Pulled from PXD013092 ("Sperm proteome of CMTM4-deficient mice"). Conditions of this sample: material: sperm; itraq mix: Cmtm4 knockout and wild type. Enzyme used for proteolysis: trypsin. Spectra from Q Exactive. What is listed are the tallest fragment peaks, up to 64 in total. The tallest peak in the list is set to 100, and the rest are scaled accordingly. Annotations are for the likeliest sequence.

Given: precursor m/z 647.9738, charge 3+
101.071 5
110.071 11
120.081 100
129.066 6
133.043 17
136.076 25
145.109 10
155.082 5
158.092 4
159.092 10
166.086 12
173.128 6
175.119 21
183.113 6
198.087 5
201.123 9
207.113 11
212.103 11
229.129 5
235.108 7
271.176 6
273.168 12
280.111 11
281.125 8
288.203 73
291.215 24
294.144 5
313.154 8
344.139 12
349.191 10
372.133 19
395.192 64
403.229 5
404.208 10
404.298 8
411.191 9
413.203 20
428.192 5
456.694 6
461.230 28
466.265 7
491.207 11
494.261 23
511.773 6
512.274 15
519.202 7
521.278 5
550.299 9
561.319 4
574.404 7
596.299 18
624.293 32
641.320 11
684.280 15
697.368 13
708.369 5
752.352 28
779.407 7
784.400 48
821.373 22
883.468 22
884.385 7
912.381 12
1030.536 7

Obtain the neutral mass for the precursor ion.
Multiplying (m/z − 1.00728) by 3 gives a neutral mass of 1940.900 Da.

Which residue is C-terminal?
The residue is arginine (R).

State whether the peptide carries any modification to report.
Yes, namely an iTRAQ 4-plex tag on the N-terminus and carbamidomethylation on C6.

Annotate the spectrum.
101.071 = immonium Q | 120.081 = immonium F | 133.043 = immonium C(cam) | 136.076 = immonium Y | 145.109 = whole tag | 158.092 = y_1-17 | 175.119 = y_1 | 207.113 = internal SF-28 | 235.108 = internal SF | 271.176 = y_2-17 | 273.168 = b_1 | 288.203 = y_2 | 349.191 = y_5^2 | 403.229 = y_3 | 404.208 = b_2 | 461.230 = b_3 | 550.299 = y_4 | 596.299 = a_4 | 624.293 = b_4 | 697.368 = y_5 | 752.352 = b_5 | 784.400 = y_6 | 883.468 = y_7 | 884.385 = a_6 | 912.381 = b_6 | 1030.536 = y_8

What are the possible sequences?
(itraq4)-QMGYQC(cam)FVSFFDLR (0.99)

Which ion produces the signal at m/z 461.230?
The m/z 461.230 peak is b_3, meaning the first 3 residues (QMG), charge 1+.

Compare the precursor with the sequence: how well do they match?
With a calculated m/z of 647.9751, the error comes to -2.0 ppm.

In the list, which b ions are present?
b1, b2, b3, b4, b5 and b6.

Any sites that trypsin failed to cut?
No.